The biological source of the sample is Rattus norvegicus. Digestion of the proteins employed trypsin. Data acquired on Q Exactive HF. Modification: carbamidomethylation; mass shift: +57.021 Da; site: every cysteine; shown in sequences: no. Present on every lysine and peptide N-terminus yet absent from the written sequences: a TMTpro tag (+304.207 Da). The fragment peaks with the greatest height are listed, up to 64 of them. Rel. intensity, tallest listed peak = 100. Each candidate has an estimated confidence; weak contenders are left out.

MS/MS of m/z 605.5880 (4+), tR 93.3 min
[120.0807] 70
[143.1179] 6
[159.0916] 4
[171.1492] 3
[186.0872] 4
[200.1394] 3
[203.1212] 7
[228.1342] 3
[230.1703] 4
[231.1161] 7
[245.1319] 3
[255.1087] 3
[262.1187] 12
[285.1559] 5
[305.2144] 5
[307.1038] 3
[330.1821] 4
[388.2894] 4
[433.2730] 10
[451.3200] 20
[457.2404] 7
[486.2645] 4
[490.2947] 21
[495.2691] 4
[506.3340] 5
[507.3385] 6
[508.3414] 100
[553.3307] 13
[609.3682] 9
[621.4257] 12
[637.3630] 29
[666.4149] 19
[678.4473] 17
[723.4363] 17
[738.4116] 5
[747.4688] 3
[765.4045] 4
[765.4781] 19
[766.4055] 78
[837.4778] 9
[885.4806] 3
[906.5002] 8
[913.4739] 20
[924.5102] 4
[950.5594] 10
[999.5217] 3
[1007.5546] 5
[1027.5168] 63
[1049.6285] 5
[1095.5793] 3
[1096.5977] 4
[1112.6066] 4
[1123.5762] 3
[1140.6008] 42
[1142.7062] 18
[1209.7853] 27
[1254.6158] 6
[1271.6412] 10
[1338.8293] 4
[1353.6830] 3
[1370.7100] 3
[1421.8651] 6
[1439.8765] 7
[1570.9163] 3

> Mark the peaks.
F immonium = 120.0807, internal-GQ = 186.0872, internal-NI-CO = 200.1394, internal-MV-CO = 203.1212, internal-NI = 228.1342, internal-MV = 231.1161, internal-IM = 245.1319, internal-FN = 262.1187, internal-VGQ = 285.1559, whole tag = 305.2144, internal-MVV = 330.1821, b1 = 433.2730, y1 = 451.3200, b2 = 490.2947, y2 = 508.3414, a3 = 609.3682, y3 = 621.4257, b3 = 637.3630, y4 = 678.4473, a4 = 738.4116, y5-H2O = 747.4688, y5 = 765.4781, b4 = 766.4055, a5 = 885.4806, b5 = 913.4739, y7 = 950.5594, a6 = 999.5217, b6 = 1027.5168, y8 = 1049.6285, a7 = 1112.6066, b7-NH3 = 1123.5762, b7 = 1140.6008, b8-NH3 = 1254.6158, b8 = 1271.6412, b9-NH3 = 1353.6830, b9 = 1370.7100

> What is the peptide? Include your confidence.
1) QGFEFNIMVVGQSGLGK 99%